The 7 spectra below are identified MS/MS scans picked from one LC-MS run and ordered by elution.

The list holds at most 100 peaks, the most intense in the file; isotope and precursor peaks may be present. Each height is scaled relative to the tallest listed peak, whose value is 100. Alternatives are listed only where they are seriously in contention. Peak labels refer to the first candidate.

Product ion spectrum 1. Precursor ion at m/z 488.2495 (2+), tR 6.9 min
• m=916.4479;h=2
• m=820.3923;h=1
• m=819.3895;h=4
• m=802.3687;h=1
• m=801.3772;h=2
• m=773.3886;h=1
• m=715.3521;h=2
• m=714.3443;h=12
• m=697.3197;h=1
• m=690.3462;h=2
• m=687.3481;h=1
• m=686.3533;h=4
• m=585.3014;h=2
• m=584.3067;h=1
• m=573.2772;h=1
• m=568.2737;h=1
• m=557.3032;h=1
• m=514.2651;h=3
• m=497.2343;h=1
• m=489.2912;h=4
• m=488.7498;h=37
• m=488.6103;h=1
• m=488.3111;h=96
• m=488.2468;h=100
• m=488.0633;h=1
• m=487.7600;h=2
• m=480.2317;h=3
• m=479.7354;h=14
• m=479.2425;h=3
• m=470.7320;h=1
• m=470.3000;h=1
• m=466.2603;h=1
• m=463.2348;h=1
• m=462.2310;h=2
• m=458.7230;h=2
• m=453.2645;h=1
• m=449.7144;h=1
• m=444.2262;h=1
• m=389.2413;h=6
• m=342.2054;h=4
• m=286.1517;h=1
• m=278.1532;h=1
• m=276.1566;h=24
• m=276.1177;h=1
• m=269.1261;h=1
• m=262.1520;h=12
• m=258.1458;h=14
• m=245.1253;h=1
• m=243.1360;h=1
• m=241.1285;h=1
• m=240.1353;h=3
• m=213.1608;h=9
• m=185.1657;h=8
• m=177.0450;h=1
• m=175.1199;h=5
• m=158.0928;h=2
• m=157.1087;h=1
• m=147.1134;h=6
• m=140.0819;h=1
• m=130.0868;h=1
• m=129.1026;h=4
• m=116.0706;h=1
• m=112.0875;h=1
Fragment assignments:
y1 +R 175.12
y2 +S 262.15
y4 +AE 462.23
y6 +VE 690.35
y7 +E 819.39
b2 +RE 286.15
b4 +VE 514.27
b5 +A 585.30
b6 +E 714.34
b7 +S 801.38
y1-H2O 157.11
y1-NH3 158.09
y2-NH3 245.13
y4-H2O 444.23
y7-NH3 802.37
b2-NH3 269.13
b4-NH3 497.23
b5-NH3 568.27
b6-NH3 697.32
a5 557.30
a6 686.35
precursor-H2O²⁺ 479.24
precursor-NH3²⁺ 479.74
precursor²⁺ 488.25
immonium R-NH3 112.09
y4 M+1 463.23
precursor²⁺ M+1 488.75
b6 M+1 715.35
y7 M+1 820.39
Possible identities:
#1 REVEAESR 0.99
Modified residues: none; Mass error: +6.5 ppm; Bond coverage: 6 of 7; Protein's organism: Nitratidesulfovibrio vulgaris

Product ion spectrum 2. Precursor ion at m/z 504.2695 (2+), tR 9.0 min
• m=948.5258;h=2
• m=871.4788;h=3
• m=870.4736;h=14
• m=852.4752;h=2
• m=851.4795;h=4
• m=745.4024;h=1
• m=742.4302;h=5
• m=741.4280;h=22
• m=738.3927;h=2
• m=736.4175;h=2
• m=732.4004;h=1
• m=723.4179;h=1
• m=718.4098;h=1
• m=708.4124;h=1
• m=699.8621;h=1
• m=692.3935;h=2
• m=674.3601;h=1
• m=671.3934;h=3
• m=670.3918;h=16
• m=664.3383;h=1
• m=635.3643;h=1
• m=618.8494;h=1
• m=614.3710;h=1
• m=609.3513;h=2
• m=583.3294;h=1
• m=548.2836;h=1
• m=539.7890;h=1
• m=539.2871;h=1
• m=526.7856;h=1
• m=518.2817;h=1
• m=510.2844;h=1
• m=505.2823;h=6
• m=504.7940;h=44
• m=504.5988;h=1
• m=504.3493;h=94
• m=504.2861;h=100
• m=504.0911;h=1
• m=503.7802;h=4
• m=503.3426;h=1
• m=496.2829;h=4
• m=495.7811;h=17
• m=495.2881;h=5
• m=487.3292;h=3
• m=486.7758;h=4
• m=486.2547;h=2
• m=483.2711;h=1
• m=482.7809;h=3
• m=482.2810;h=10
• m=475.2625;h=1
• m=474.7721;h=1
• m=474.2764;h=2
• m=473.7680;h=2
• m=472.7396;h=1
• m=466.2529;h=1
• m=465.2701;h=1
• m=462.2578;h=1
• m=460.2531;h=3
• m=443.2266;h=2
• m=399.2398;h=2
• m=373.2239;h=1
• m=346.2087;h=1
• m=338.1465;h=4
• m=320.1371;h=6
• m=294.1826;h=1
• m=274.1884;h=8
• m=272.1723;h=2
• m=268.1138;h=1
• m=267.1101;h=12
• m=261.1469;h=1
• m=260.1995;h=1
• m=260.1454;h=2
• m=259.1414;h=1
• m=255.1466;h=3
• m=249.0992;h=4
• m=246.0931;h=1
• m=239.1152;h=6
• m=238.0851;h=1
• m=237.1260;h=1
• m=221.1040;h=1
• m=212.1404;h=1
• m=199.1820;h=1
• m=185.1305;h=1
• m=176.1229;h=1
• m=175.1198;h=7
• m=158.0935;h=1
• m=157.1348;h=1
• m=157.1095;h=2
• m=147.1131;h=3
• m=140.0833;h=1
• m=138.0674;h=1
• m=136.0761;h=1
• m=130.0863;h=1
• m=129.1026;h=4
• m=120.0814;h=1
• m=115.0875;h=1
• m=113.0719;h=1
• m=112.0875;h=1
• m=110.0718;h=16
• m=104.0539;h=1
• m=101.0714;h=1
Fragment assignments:
y1 +R 175.12
y4 +PTS 460.25
y6 +PL 670.39
y7 +A 741.43
y8 +E 870.47
b2 +HE 267.11
b3 +A 338.15
b5 +PL 548.28
y1-H2O 157.11
y1-NH3 158.09
y4-NH3 443.23
y7-H2O 723.42
b2-H2O 249.10
b3-H2O 320.14
a2 239.12
internal PLPTS 496.28
immonium H 110.07
immonium R-NH3 112.09
y1 M+1 176.12
b2 M+1 268.11
y6 M+1 671.39
y7 M+1 742.43
y8 M+1 871.48
Possible identities:
#1 HEAPLPTSR 0.99
Modified residues: none; Mass error: +4.8 ppm; Bond coverage: 5 of 8; Protein's organism: Nitratidesulfovibrio vulgaris
Another precursor seems to contribute: RIEVHTPR (2+, m/z 504.29): y2 272.17, y3 373.22, b3 399.24, y4 510.28, y5 609.35, b5 635.36, b6 736.42, y6 738.39, y7 851.48

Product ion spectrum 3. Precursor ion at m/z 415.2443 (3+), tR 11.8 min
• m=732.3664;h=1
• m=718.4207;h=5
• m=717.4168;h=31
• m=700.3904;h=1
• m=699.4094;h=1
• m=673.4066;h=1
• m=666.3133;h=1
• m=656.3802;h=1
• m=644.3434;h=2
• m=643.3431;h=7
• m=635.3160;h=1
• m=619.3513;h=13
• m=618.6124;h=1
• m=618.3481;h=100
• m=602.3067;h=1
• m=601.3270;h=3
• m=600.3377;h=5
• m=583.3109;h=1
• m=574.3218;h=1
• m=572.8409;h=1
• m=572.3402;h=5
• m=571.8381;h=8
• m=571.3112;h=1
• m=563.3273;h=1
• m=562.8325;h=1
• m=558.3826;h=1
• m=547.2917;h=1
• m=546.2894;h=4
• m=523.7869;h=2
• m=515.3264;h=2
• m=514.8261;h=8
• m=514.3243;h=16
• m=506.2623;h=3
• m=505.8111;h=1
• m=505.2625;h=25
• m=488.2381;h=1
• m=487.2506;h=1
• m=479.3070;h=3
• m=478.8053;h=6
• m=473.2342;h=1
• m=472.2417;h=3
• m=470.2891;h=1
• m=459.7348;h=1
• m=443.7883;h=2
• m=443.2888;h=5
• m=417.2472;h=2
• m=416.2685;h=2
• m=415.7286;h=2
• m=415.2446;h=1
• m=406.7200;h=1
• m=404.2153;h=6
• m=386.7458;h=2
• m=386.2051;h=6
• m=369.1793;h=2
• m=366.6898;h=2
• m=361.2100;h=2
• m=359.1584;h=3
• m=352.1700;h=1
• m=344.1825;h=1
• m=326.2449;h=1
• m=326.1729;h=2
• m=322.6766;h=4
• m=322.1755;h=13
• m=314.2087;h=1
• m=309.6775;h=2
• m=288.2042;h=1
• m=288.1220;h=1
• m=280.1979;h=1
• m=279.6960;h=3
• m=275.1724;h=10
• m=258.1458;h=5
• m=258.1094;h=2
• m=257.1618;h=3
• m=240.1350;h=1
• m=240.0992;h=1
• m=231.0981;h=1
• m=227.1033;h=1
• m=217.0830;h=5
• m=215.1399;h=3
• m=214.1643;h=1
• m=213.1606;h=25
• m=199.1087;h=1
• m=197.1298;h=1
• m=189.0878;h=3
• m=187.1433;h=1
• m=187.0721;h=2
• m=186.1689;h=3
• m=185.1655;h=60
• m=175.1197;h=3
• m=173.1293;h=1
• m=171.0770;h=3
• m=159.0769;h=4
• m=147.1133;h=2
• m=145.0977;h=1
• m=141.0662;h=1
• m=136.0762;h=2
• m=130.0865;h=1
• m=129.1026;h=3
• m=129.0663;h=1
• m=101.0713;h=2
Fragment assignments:
y1 +R 175.12
y4 +KVR 558.38
y4²⁺ 279.70
y5 +D 673.41
y6²⁺ +V 386.75
y7²⁺ +L 443.29
y8²⁺ +A 478.81
y9²⁺ +A 514.32
y10²⁺ +D 571.84
b2 +TD 217.08
b3 +A 288.12
b4 +A 359.16
b5 +L 472.24
b6 +V 571.31
y5-NH3 656.38
y8-NH3²⁺ 470.29
y9-NH3²⁺ 505.81
y10-H2O²⁺ 562.83
y10-NH3²⁺ 563.33
a2 189.09
precursor³⁺ 415.24
y4²⁺ M+1 280.20
y7²⁺ M+1 443.79
y8²⁺ M+1 479.31
y9²⁺ M+1 514.83
y9²⁺ M+2 515.33
y10²⁺ M+1 572.34
y10²⁺ M+2 572.84
Possible identities:
#1 TDAALVDKVRR 0.90
Modified residues: none; Mass error: +5.3 ppm; Bond coverage: 8 of 10; Protein's organism: Nitratidesulfovibrio vulgaris
Another precursor seems to contribute: IVITEQK (2+, m/z 415.76): y1 147.11, b2 213.16, y2 275.17, b3 326.24, y3 404.22, y4 505.26, y5 618.35, y6 717.42

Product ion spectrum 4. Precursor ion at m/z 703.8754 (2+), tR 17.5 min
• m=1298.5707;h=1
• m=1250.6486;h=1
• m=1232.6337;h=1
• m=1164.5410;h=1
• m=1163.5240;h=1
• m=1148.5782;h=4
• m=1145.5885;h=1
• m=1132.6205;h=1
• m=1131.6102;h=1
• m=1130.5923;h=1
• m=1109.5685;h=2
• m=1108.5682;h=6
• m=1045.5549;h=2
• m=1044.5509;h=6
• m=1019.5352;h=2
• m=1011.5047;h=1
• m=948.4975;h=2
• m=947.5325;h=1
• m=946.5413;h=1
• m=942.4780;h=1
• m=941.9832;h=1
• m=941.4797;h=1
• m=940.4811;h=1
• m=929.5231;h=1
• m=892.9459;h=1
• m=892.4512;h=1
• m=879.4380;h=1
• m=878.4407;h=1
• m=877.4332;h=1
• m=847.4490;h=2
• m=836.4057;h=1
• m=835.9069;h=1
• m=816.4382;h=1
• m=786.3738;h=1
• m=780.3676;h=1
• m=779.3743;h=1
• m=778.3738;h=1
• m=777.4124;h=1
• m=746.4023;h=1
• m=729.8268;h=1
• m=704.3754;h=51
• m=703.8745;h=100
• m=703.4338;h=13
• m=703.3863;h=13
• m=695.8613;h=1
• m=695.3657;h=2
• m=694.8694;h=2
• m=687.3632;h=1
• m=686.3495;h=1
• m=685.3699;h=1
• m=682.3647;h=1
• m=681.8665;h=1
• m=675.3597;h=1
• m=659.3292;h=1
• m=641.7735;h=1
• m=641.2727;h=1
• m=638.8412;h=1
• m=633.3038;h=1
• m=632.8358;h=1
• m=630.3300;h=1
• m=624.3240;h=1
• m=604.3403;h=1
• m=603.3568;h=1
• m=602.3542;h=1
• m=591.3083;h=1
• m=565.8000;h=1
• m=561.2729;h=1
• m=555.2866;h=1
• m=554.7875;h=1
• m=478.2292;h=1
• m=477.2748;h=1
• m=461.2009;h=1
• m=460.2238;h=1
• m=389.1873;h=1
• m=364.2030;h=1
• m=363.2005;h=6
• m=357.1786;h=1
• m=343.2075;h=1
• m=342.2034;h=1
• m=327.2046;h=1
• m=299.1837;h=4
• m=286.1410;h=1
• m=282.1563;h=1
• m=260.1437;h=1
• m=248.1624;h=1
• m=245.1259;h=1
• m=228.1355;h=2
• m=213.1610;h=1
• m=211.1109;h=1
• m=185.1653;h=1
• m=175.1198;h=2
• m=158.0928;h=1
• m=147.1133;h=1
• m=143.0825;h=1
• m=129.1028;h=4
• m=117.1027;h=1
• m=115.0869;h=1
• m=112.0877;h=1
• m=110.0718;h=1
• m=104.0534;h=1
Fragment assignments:
y1 +R 175.12
y3 +TS 363.20
y4 +D 478.23
y5 +L 591.31
y7 +SV 777.41
y8 +Y 940.48
y9 +A 1011.50
y10 +P 1108.57
y10²⁺ 554.79
y11²⁺ +R 632.84
b2 +AA 143.08
b3 +R 299.18
b6 +PAY 630.33
b8 +SV 816.44
b9 +L 929.52
b10 +D 1044.55
b11 +T 1145.59
b12 +S 1232.63
y1-NH3 158.09
y2-NH3 245.13
y4-H2O 460.22
y4-NH3 461.20
y11-NH3²⁺ 624.32
b3-NH3 282.16
a2 115.09
precursor-H2O²⁺ 694.87
precursor²⁺ 703.87
internal VL-CO 185.17
internal VL 213.16
immonium R-NH3 112.09
y3 M+1 364.20
y10²⁺ M+1 555.29
precursor-H2O²⁺ M+1 695.37
precursor-H2O²⁺ M+2 695.86
precursor²⁺ M+1 704.38
y8 M+1 941.48
b10 M+1 1045.55
y10 M+1 1109.57
Possible identities:
#1 AARPAYSVLDTSR 0.99
Modified residues: none; Mass error: +3.5 ppm; Bond coverage: 10 of 12; Protein's organism: Nitratidesulfovibrio vulgaris

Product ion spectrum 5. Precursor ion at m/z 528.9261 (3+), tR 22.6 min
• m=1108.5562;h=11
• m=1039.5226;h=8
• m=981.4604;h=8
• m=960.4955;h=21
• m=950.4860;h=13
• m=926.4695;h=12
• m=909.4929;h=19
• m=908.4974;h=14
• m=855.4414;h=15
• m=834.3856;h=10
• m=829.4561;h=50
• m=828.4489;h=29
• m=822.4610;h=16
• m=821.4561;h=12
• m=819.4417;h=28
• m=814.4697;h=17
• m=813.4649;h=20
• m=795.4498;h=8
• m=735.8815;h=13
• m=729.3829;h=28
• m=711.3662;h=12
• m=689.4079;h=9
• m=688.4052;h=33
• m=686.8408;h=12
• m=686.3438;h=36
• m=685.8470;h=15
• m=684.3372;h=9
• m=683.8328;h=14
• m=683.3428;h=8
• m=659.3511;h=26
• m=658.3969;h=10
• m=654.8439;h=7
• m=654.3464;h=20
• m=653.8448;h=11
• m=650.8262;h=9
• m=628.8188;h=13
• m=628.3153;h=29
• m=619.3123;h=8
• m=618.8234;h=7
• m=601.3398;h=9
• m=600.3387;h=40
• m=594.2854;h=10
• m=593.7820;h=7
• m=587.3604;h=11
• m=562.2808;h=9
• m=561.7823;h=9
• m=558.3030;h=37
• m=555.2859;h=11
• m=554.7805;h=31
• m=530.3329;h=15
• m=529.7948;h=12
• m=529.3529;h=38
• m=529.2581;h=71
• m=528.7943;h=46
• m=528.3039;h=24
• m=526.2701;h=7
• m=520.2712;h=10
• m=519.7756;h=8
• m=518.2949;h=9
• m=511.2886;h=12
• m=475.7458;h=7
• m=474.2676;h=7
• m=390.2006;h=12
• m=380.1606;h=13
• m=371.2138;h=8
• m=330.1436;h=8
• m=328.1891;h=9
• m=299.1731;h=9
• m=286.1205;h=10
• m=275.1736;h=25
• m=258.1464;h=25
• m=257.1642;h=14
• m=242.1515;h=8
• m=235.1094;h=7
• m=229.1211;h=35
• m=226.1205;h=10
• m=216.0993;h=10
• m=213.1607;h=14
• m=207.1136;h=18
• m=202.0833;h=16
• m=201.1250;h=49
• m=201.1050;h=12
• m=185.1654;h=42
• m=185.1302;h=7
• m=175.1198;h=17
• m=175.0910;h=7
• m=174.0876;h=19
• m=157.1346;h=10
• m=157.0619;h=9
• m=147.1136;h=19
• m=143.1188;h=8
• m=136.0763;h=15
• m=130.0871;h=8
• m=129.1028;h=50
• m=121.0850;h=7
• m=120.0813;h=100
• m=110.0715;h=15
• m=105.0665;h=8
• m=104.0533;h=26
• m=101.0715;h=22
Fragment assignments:
y1 +K 147.11
y2 +Q 275.17
y3 +D 390.20
y4 +K 518.29
y6 +GL 688.41
y7 +M 819.44
y8 +M 950.49
y8²⁺ 475.75
y9²⁺ +T 526.27
y10 +G 1108.56
y10²⁺ 554.78
y11²⁺ +F 628.32
b2 +NS 202.08
b3 +Q 330.14
y1-H2O 129.10
y1-NH3 130.09
y2-H2O 257.16
y2-NH3 258.15
y11-H2O²⁺ 619.31
y12-H2O²⁺ 683.34
y12-NH3²⁺ 683.83
a2 174.09
immonium Q 101.07
immonium M 104.05
immonium F 120.08
immonium F M+1 121.09
y10²⁺ M+1 555.29
y11²⁺ M+1 628.82
y12-NH3²⁺ M+1 684.34
y6 M+1 689.41
Possible identities:
#1 NSQFGTMMGLKDQK 0.99
Modified residues: none; Mass error: +8.1 ppm; Bond coverage: 11 of 13; Protein's organism: Nitratidesulfovibrio vulgaris

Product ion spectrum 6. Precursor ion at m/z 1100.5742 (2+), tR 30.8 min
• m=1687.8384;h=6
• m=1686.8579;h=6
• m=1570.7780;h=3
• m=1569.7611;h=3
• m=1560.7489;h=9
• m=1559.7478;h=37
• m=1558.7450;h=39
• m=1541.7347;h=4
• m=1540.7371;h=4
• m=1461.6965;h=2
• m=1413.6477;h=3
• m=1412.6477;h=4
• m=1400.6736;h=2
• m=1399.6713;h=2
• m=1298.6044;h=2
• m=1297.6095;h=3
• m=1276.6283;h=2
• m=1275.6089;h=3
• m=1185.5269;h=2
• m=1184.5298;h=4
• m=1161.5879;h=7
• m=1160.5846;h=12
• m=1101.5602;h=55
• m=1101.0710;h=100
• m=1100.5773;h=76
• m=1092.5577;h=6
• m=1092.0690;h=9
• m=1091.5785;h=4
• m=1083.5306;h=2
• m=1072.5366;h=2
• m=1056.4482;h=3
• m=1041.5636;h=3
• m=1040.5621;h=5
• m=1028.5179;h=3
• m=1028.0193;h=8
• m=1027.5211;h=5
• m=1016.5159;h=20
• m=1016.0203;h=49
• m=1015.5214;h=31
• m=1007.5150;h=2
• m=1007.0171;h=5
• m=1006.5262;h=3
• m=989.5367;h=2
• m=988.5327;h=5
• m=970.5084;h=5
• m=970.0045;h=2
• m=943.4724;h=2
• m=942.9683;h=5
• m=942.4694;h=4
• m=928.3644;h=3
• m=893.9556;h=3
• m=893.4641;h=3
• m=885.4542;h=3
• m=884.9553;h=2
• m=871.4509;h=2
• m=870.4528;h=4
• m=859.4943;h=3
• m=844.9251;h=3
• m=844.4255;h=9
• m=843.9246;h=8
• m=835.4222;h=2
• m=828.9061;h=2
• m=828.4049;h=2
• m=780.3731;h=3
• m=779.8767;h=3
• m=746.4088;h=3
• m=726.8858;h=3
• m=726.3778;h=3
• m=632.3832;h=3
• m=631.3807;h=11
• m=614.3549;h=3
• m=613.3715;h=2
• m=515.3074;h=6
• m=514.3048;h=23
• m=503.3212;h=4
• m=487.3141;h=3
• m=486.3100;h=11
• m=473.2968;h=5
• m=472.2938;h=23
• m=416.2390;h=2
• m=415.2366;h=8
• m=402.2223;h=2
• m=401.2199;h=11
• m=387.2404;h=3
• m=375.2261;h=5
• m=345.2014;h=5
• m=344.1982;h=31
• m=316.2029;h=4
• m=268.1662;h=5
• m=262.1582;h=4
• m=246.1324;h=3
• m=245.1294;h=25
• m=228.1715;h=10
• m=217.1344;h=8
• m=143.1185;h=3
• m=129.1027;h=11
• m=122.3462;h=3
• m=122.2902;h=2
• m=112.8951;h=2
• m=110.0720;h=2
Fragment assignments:
y3 +LDK 375.23
y4 +K 503.32
y5 +Q 631.38
y6 +D 746.41
y7 +L 859.49
y8 +E 988.53
y10 +GD 1160.58
y11 +D 1275.61
y12 +W 1461.70
y13 +P 1558.75
y13²⁺ 779.88
y14 +K 1686.86
y14²⁺ 843.92
y15²⁺ +V 893.46
y17²⁺ +PF 1015.52
b3 +GIP 268.17
b4 +F 415.24
b5 +V 514.30
b9 1040.56
b14 1569.76
b17²⁺ +QKL 970.00
b18²⁺ +D 1027.52
y1-H2O 129.10
y5-H2O 613.37
y5-NH3 614.35
y13-H2O 1540.74
y15-NH3²⁺ 884.96
y17-H2O²⁺ 1006.53
y17-NH3²⁺ 1007.02
a2 143.12
a4 387.24
a5 486.31
precursor-H2O²⁺ 1091.58
precursor-NH3²⁺ 1092.07
precursor²⁺ 1100.58
internal PF-CO 217.13
internal VK 228.17
internal PF 245.13
internal PFV 344.20
internal PFVK 472.29
internal PF M+1 246.13
internal PFV M+1 345.20
b4 M+1 416.24
internal PFVK M+1 473.30
a5 M+1 487.31
b5 M+1 515.31
y5 M+1 632.38
y13²⁺ M+1 780.37
y14²⁺ M+1 844.43
y14²⁺ M+2 844.93
y15-NH3²⁺ M+1 885.45
b17²⁺ M+1 970.51
y8 M+1 989.54
y17-NH3²⁺ M+1 1007.52
y17²⁺ M+1 1016.02
y17²⁺ M+2 1016.52
b18²⁺ M+1 1028.02
b18²⁺ M+2 1028.52
b9 M+1 1041.56
precursor²⁺ M+1 1101.07
y10 M+1 1161.59
y13-H2O M+1 1541.73
y13 M+1 1559.75
y13 M+2 1560.75
b14 M+1 1570.78
Possible identities:
#1 GIPFVKPWDGDELDQKLDK 0.99
Modified residues: none; Mass error: +5.8 ppm; Bond coverage: 16 of 18; Protein's organism: Nitratidesulfovibrio vulgaris

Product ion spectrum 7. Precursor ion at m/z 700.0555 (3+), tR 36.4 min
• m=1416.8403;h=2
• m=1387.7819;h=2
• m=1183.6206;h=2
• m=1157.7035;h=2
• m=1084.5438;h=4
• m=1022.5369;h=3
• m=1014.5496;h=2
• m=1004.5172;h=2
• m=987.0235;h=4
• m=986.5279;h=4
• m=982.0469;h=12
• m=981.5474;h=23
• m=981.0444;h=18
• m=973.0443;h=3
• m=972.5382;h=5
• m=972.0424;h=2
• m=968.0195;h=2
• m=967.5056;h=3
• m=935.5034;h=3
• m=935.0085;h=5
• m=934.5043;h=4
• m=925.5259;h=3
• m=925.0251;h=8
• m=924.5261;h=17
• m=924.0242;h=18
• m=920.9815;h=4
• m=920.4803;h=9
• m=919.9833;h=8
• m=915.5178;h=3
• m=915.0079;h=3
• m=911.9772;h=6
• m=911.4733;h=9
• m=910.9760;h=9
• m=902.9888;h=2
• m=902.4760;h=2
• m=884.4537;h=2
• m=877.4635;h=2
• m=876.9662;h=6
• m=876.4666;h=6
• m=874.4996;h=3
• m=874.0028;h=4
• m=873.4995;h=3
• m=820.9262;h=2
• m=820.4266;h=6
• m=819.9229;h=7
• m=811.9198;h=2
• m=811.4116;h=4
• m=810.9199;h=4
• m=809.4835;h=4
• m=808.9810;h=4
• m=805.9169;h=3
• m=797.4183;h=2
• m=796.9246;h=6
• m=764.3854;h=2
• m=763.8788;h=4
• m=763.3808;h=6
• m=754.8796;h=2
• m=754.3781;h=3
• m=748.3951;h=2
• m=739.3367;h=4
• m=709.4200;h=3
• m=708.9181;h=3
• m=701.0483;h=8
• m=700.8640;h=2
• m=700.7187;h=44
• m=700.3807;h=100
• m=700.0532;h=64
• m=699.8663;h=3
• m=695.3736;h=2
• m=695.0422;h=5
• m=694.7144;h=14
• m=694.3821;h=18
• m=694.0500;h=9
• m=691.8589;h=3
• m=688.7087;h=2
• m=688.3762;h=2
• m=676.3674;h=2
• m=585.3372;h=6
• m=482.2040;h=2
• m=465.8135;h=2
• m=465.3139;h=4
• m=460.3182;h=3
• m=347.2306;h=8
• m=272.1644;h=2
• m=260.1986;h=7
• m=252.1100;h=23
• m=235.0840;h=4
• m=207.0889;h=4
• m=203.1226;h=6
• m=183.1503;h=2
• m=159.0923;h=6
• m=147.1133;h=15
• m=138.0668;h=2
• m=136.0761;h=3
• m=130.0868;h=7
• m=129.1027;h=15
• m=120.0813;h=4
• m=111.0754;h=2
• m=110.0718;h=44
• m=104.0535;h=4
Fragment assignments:
y1 +K 147.11
y2 +L 260.20
y3 +S 347.23
y4 +L 460.32
y8²⁺ 465.31
y13 1416.84
y13²⁺ 708.92
y15²⁺ +SL 808.98
y16²⁺ +E 873.50
y17²⁺ +T 924.02
y18²⁺ +N 981.04
b2 +HN 252.11
b4 +TE 482.20
b7 +SLG 739.34
b14²⁺ 763.38
b15²⁺ +I 819.92
b16²⁺ +L 876.47
b17²⁺ +S 919.98
y1-H2O 129.10
y1-NH3 130.09
y17-H2O²⁺ 915.01
y18-H2O²⁺ 972.04
y18-NH3²⁺ 972.54
b2-NH3 235.08
b14-H2O²⁺ 754.38
b15-H2O²⁺ 810.92
b15-NH3²⁺ 811.41
b17-H2O²⁺ 910.98
b18-H2O²⁺ 967.51
b18-NH3²⁺ 968.02
precursor-H2O³⁺ 694.05
precursor-NH3³⁺ 694.38
precursor³⁺ 700.05
immonium M 104.05
immonium H 110.07
immonium H M+1 111.08
y8²⁺ M+1 465.81
precursor-NH3³⁺ M+1 694.71
y13²⁺ M+1 709.42
b14-H2O²⁺ M+1 754.88
b14²⁺ M+1 763.88
b14²⁺ M+2 764.39
y15²⁺ M+1 809.48
b15-NH3²⁺ M+1 811.92
b15²⁺ M+1 820.43
b15²⁺ M+2 820.93
y16²⁺ M+1 874.00
y16²⁺ M+2 874.50
b16²⁺ M+1 876.97
b16²⁺ M+2 877.46
b17-H2O²⁺ M+1 911.47
b17-H2O²⁺ M+2 911.98
y17-H2O²⁺ M+1 915.52
b17²⁺ M+1 920.48
b17²⁺ M+2 920.98
y17²⁺ M+1 924.53
y17²⁺ M+2 925.03
y17²⁺ M+3 925.53
y18-NH3²⁺ M+1 973.04
y18²⁺ M+1 981.55
y18²⁺ M+2 982.05
Possible identities:
#1 HNTESLGMAIDRLSILSLK 0.99
Modified residues: none; Mass error: +9.3 ppm; Bond coverage: 12 of 18; Protein's organism: Nitratidesulfovibrio vulgaris
Another precursor seems to contribute: GVVSVHIDQSWPLAQVAEAHTALESR (4+, m/z 700.87): y6 676.37, b9 935.50, b10 1022.54, y10 1084.54, y11 1183.62

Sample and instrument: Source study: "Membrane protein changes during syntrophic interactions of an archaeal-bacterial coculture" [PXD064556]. Species in the dataset: Nitratidesulfovibrio vulgaris str. Hildenborough and Methanococcus maripaludis S2. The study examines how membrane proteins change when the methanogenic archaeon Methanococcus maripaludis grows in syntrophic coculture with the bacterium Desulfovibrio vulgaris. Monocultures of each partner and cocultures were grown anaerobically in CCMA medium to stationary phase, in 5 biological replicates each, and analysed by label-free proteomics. Experimental condition: material: whole cells; medium: CCMA medium, anaerobic, 37 °C; time: stationary phase. Peptides were generated by digestion with trypsin. Which instrument and fragmentation? Orbitrap Exploris 480 and HCD.